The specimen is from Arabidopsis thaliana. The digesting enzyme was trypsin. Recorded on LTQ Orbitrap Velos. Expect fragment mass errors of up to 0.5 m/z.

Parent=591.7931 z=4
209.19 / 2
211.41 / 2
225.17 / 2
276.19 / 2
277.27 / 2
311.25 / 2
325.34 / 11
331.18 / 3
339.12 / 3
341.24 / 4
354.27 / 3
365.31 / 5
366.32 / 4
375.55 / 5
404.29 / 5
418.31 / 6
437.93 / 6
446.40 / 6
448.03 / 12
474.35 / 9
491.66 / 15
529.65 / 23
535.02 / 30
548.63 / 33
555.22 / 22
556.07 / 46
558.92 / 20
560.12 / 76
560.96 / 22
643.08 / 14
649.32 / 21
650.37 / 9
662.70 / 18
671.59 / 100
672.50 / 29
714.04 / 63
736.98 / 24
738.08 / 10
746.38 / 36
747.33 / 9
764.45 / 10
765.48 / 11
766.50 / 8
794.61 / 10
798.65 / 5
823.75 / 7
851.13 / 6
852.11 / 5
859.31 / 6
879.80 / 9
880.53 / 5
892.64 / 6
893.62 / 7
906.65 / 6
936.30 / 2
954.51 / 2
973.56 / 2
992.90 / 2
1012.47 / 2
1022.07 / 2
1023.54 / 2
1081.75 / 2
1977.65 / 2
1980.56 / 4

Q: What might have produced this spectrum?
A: KPPGGGLGGGGGMGSEGKPHPGSNFK [firm, 98%]

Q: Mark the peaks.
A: 276.19 y2-H2O; 325.34 y6++; 418.31 b11++; 448.03 y13+++; 491.66 y14+++; 529.65 y16+++; 535.02 y10++; 548.63 y17+++; 643.08 y12++; 649.32 y6; 650.37 y6 13C; 671.59 y13++; 714.04 y24+++; 736.98 y14++; 746.38 y25+++; 765.48 y15++; 851.13 y18++; 879.80 y19++; 892.64 b12; 1023.54 b13

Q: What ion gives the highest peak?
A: At m/z 671.59 the ion is y13++, which denotes the last 13 residues (GSEGKPHPGSNFK), charge 2+.